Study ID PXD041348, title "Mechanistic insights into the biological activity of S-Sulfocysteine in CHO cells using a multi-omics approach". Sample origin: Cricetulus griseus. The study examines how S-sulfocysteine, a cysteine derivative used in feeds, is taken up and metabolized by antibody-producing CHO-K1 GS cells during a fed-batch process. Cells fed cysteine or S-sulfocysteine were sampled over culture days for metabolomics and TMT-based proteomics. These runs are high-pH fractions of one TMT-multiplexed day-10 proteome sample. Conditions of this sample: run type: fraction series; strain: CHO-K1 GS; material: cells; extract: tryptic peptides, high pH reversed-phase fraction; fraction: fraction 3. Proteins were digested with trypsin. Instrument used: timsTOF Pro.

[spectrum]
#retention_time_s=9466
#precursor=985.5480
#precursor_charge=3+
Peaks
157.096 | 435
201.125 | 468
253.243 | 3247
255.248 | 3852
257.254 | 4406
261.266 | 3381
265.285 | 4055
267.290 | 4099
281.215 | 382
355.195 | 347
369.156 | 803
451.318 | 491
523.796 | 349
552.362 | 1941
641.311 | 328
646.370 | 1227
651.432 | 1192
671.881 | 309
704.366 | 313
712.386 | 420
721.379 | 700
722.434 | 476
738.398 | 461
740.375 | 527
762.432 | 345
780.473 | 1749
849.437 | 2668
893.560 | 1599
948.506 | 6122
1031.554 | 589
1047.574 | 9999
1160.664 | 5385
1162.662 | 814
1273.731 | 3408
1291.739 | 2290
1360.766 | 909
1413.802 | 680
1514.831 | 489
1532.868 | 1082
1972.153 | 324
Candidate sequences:
1. (+304.21)-NSNTQVVLLSATMPSDVLEVTK(+304.21) (very high, 99%)
Formula: C116[13C]14H222N28[15N]4O42S | Monoisotopic mass: 2953.6291 Da | Explained intensity: 59% | Cleavages seen: 15 of 21 | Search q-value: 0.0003 | Neutral mass: 2953.622 Da | Order not shown by the fragments: N1-T4, P14-V17
Assignments:
y1: 451.32
y2: 552.36
PSDVLE internal: 641.31
y9 2+: 646.37
y3: 651.43
b4-NH3: 704.37
b4: 721.38
y11 2+: 762.43
y4: 780.47
b5: 849.44
y5: 893.56
b6: 948.51
b7: 1047.57
b8: 1160.66
b9: 1273.73
y9: 1291.74
b10: 1360.77
b11-H2O: 1413.80
b12-H2O: 1514.83
b12: 1532.87